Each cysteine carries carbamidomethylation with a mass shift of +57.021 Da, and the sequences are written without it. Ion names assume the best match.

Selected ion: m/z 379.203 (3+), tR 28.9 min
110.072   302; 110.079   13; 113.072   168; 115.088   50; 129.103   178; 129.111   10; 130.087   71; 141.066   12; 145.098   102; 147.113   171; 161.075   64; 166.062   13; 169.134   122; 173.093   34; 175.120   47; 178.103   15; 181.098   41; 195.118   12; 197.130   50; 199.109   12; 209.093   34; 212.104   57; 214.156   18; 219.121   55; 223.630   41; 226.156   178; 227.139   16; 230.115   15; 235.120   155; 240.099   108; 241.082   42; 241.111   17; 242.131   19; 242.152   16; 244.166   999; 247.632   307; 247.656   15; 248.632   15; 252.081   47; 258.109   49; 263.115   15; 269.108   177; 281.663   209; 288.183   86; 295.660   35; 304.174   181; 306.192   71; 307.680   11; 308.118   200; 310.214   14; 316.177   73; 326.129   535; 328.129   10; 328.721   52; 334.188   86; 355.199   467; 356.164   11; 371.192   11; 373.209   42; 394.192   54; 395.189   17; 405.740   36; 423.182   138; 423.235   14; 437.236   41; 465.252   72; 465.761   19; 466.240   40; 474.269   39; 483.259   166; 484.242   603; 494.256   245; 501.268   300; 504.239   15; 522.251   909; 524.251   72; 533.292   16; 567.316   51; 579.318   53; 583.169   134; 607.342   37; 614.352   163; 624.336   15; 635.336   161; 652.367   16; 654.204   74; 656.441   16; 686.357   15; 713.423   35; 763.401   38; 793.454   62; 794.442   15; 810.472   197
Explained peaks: 110.072 immonium H, 129.103 y1-H2O, 130.087 y1-NH3, 147.113 y1, 161.075 a2, 169.134 PV-CO internal, 178.103 y3-H2O^2+, 197.130 PV internal, 214.156 LQ-CO internal, 226.156 y2-H2O, 227.139 y2-NH3, 230.115 QE-CO internal, 235.120 HP internal, 240.099 QE-H2O internal, 241.111 MH-CO internal, 242.131 y4-H2O^2+, 242.152 LQ internal, 244.166 y2, 258.109 QE internal, 269.108 MH internal, 307.680 y5^2+, 308.118 b3-H2O, 310.214 PVL internal, 326.129 b3, 334.188 HPV internal, 355.199 y3-H2O, 371.192 LQE internal, 373.209 y3, 395.189 a4, 405.740 y7^2+, 423.182 b4, 465.761 y8-NH3^2+, 474.269 y8^2+, 483.259 y4-H2O, 484.242 y4-NH3, 494.256 a5, 501.268 y4, 504.239 b5-H2O, 522.251 b5, 567.316 PVLQE internal, 607.342 a6, 614.352 y5, 635.336 b6, 713.423 y6, 763.401 b7, 793.454 y7-NH3, 810.472 y7
Likeliest peptide: GMHPVLQEPK, 99%
PTMs: none
Explained intensity: 74%
Cleavages seen: 8 of 9
Protein match: POU domain, class 4, transcription factor 3 (POU4F3, Q15319)
Location: 11-20
Precursor neutral mass: 1134.587 Da

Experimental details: This sample is of Homo sapiens origin. MS2 fragmentation method: HCD.